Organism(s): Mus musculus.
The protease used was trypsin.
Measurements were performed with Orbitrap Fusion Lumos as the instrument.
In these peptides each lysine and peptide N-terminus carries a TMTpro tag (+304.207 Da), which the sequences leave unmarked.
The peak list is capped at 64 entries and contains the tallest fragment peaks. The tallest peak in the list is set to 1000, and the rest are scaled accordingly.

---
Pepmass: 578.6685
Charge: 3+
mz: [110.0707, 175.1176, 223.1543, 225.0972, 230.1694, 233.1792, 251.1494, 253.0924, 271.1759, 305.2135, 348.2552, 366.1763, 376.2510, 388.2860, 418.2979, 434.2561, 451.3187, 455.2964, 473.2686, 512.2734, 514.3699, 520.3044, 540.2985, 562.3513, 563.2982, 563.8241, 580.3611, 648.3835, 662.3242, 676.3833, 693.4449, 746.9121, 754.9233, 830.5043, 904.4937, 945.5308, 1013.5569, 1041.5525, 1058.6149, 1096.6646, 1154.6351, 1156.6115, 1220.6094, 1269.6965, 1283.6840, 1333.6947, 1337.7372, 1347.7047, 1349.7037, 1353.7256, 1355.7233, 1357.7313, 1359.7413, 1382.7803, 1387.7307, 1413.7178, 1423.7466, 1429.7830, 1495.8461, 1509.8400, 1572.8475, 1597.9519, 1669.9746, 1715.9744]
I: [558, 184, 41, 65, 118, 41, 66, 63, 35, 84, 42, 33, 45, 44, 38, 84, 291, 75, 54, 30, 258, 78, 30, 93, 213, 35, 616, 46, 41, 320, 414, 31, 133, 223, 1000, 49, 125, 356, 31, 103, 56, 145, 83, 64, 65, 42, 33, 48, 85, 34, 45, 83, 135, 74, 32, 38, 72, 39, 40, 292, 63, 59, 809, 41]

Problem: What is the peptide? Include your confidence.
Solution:
  EELLDHLEK: 99%

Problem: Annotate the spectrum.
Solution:
- immonium H, 110.0707
- int(HL-CO), 223.1543
- int(DH-CO), 225.0972
- int(HL), 251.1494
- int(DH), 253.0924
- whole tag, 305.2135
- int(LDH), 366.1763
- b1, 434.2561
- y1, 451.3187
- y5²⁺, 473.2686
- b6-H2O²⁺, 512.2734
- y2-H2O, 562.3513
- b2, 563.2982
- y2, 580.3611
- a3, 648.3835
- b3, 676.3833
- y3, 693.4449
- y4, 830.5043
- b5, 904.4937
- y5, 945.5308
- a6, 1013.5569
- b6, 1041.5525
- y6, 1058.6149
- b7, 1154.6351
- b8, 1283.6840

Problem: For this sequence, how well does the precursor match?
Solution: The calculated m/z comes out at 578.6692, for an error of -1.1 ppm.

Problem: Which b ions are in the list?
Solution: b1, b2, b3, b5, b6, b7 and b8.